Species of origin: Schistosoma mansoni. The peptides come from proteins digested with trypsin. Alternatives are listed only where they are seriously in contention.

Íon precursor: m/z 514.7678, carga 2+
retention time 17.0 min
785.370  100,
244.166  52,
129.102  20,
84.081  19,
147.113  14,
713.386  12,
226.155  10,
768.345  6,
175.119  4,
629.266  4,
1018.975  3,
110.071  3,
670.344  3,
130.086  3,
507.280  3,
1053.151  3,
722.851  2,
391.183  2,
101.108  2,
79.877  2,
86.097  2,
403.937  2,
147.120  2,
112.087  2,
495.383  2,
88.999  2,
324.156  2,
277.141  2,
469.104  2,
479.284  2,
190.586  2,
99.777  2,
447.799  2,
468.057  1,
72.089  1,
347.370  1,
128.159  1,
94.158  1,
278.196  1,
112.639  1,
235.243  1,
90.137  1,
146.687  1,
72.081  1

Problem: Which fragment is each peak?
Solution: 72.081 imm. V, 84.081 imm. K-NH3, 101.108 imm. K, 110.071 imm. H, 112.087 imm. R-NH3, 129.102 y1-H2O, 130.086 y1-NH3, 147.113 y1, 226.155 y2-H2O, 244.166 y2, 277.141 b2-NH3, 391.183 b3-NH3, 479.284 a4, 507.280 b4, 670.344 b5, 768.345 b6-NH3, 785.370 b6

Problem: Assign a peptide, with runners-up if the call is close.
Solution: RHNVYDPK
Confidence: fairly high, 95%
Competing matches: none